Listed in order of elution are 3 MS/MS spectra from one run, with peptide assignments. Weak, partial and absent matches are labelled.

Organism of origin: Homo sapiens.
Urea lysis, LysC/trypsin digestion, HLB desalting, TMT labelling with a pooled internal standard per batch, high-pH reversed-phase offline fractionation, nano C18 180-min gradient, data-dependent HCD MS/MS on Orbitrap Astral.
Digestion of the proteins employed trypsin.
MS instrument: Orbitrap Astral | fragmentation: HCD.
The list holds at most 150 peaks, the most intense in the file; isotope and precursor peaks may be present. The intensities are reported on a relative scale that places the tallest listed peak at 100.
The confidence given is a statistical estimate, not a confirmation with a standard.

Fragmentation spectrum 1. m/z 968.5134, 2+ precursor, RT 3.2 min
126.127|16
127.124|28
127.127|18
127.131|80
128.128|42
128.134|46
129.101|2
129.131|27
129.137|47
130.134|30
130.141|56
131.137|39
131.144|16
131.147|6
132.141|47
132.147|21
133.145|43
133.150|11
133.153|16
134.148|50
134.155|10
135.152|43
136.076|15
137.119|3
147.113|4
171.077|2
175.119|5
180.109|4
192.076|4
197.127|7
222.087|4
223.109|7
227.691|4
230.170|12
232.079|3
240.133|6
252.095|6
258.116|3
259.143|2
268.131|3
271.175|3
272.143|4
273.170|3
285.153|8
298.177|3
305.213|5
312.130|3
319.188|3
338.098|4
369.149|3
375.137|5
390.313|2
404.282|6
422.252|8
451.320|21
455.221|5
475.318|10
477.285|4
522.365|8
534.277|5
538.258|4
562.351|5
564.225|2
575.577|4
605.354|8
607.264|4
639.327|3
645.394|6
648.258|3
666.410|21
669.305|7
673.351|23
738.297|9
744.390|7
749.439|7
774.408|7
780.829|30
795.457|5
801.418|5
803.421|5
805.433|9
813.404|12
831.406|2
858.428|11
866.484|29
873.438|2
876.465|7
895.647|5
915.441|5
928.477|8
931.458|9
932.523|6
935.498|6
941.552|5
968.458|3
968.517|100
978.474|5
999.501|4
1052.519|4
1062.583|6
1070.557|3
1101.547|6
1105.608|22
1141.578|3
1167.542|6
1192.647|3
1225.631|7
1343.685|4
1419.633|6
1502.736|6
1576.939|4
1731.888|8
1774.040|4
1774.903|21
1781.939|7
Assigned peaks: y1 +K[TMTpro] at 451.320, y2 +A at 522.365, y4 +SG at 666.410, y5 +E at 795.457, y6 +A at 866.484, y9 +PAA at 1105.608, y10 +S at 1192.647, b1 +[TMTpro]-V at 404.282, b4 +N[Ammonia-loss]GD at 673.351, b5 +A at 744.390, b6 +S at 831.406, b7 +P at 928.477, b8 +A at 999.501, b9 +A at 1070.557, b10 +A at 1141.578, y3-NH3 at 562.351, b6-H2O at 813.404, b9-H2O at 1052.519, a6 at 803.421, precursor 2+ at 968.517, int(PAA) at 240.133, intact tag at 305.213, reporter ion at 126.127, reporter ion at 127.124, reporter ion at 127.127, reporter ion at 127.131, reporter ion at 128.128, reporter ion at 128.134, reporter ion at 129.131, reporter ion at 129.137, reporter ion at 130.134, reporter ion at 130.141, reporter ion at 131.137, reporter ion at 131.144, reporter ion at 131.147, reporter ion at 132.141, reporter ion at 132.147, reporter ion at 133.145, reporter ion at 133.150, reporter ion at 133.153, reporter ion at 134.148, reporter ion at 134.155, reporter ion at 135.152
Top candidate: [TMTpro]-VN[Ammonia-loss]GDASPAAAESGAK[TMTpro]
Reliability: 70%

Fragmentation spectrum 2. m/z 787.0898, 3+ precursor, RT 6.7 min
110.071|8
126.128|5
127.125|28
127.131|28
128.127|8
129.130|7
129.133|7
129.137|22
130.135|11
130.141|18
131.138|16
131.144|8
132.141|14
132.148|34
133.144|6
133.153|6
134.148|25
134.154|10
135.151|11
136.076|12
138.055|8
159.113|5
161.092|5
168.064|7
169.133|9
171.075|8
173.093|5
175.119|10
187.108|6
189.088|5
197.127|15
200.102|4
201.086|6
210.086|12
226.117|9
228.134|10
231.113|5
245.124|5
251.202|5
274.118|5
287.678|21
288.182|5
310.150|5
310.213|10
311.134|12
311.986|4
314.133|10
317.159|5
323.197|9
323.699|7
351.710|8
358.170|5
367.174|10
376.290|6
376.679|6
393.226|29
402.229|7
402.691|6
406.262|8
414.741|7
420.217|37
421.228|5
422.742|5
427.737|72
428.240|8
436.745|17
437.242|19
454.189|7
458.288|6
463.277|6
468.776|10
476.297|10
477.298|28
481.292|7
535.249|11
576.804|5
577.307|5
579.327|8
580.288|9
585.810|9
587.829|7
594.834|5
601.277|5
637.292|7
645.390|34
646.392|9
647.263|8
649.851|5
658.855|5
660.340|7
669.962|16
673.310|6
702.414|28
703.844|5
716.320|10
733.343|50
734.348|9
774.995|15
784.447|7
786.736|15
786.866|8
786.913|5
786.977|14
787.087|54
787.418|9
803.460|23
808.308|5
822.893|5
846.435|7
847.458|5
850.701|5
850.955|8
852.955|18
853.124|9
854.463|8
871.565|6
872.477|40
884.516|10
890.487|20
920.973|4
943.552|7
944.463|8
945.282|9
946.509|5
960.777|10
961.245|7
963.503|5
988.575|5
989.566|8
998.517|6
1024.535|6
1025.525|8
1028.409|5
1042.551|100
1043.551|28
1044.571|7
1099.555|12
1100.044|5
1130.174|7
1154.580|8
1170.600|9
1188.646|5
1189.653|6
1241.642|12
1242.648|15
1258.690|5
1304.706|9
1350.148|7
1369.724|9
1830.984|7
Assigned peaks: y1 +R at 175.119, y4 +SAS at 420.217, y5 +D at 535.249, y7 +PT at 733.343, y7 2+ at 367.174, y8 +L at 846.435, y10 +PV at 1042.551, y11 +Q at 1170.600, y11 2+ at 585.810, y12 +A at 1241.642, y13 +Q at 1369.724, b1 +[TMTpro]-T at 406.262, b2 +A at 477.298, b4 +PA at 645.390, b5 +G at 702.414, b6 +T at 803.460, b7 +S at 890.487, b8 +V at 989.566, b10 +QA at 1188.646, y2-NH3 at 245.124, y7-NH3 at 716.320, y7-H2O 2+ at 358.170, y10-H2O at 1024.535, y10-NH3 at 1025.525, y11-H2O 2+ at 576.804, y11-NH3 2+ at 577.307, b7-H2O at 872.477, int(SV-CO) at 159.113, int(TS-CO) at 161.092, int(PV-CO) at 169.133, int(TS-H2O) at 171.075, int(SV) at 187.108, int(TS) at 189.088, int(PV) at 197.127, int(QA) at 200.102, int(QP) at 226.117, int(VQ) at 228.134, int(PVL) at 310.213, int(PTD) at 314.133, reporter ion at 126.128, reporter ion at 127.125, reporter ion at 127.131, reporter ion at 128.127, reporter ion at 129.130, reporter ion at 129.133, reporter ion at 129.137, reporter ion at 130.135, reporter ion at 130.141, reporter ion at 131.138, reporter ion at 131.144, reporter ion at 132.141, reporter ion at 132.148, reporter ion at 133.144, reporter ion at 133.153, reporter ion at 134.148, reporter ion at 134.154, reporter ion at 135.151, b4 isotope at 646.392, y7 isotope at 734.348, y10 isotope at 1043.551, b10 isotope at 1189.653, y12 isotope at 1242.648
Top candidate: [TMTpro]-TAPAGTSVQAQPVLPTDSASR at M+1
Reliability: 99%
Stretches of unproven order: P3-A4, P12-V13, P15-T16, S18-S20

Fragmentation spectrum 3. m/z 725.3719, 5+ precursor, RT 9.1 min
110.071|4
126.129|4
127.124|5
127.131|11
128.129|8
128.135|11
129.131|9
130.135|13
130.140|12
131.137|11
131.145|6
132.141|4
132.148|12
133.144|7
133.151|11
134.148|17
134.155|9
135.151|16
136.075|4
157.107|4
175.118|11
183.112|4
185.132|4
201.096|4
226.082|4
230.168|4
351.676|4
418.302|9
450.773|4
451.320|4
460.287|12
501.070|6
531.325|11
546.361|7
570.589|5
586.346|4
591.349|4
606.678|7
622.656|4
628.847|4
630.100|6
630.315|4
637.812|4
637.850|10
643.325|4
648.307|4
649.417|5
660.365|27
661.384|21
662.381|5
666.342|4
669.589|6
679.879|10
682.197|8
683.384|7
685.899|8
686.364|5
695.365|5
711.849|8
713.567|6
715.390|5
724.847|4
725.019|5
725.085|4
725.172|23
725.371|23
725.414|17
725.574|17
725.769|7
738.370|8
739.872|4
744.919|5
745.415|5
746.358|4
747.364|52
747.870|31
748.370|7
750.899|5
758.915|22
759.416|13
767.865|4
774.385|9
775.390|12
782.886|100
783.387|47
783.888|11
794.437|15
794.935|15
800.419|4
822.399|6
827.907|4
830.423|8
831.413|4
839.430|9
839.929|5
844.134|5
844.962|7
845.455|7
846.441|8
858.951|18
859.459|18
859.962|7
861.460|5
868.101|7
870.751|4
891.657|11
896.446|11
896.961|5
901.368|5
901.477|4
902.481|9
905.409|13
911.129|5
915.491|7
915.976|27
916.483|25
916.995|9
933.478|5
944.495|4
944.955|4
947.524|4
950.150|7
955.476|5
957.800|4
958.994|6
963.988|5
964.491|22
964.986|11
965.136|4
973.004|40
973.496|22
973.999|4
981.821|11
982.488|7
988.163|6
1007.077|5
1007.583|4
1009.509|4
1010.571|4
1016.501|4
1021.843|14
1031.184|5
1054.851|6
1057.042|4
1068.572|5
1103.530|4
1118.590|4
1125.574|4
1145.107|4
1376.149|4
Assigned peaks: y1 +R at 175.118, y4 +TLA at 460.287, y5 +A at 531.325, y6 +E at 660.365, y7 +D at 775.390, y8 +A at 846.441, y10 +QE at 1103.530, y11 2+ +R at 630.315, y12 2+ +Y at 711.849, y13 2+ +A at 747.364, y14 2+ +A at 782.886, y15 2+ +L at 839.430, y16 2+ +N at 896.446, y24 3+ at 911.129, b1 +[TMTpro]-L at 418.302, b2 +Q at 546.361, b3 +D at 661.384, b7 at 1118.590, b8 2+ +R at 637.850, b10 2+ +LE at 758.915, b11 2+ +A at 794.437, b12 2+ +E at 858.951, b13 2+ +N at 915.976, b14 2+ +N at 973.004, b23 3+ at 988.163, b24 3+ +E at 1031.184, b25 3+ +A at 1054.851, y1-H2O at 157.107, y13-H2O 2+ at 738.370, y14-NH3 2+ at 774.385, y15-H2O 2+ at 830.423, y17-NH3 2+ at 944.955, b8-H2O 2+ at 628.847, b14-H2O 2+ at 963.988, b14-NH3 2+ at 964.491, precursor 5+ at 725.172, imm Y at 136.075, reporter ion at 126.129, reporter ion at 127.124, reporter ion at 127.131, reporter ion at 128.129, reporter ion at 128.135, reporter ion at 129.131, reporter ion at 130.135, reporter ion at 130.140, reporter ion at 131.137, reporter ion at 131.145, reporter ion at 132.141, reporter ion at 132.148, reporter ion at 133.144, reporter ion at 133.151, reporter ion at 134.148, reporter ion at 134.155, reporter ion at 135.151, precursor 5+ isotope at 725.371, precursor 5+ 2nd isotope at 725.574, precursor 5+ 3rd isotope at 725.769, y13 2+ isotope at 747.870, y13 2+ 2nd isotope at 748.370, b10 2+ isotope at 759.416, y14 2+ isotope at 783.387, y14 2+ 2nd isotope at 783.888, b11 2+ isotope at 794.935, y15 2+ isotope at 839.929, b12 2+ isotope at 859.459, b12 2+ 2nd isotope at 859.962, b13 2+ isotope at 916.483, b14-NH3 2+ isotope at 964.986
Top candidate: [TMTpro]-LQDETNLRLEAENNLAAYRQEADEATLAR at M+1
Reliability: 99%
Stretches of unproven order: E4-T5, N6-L7, L9-E10, Q20-E21, T26-A28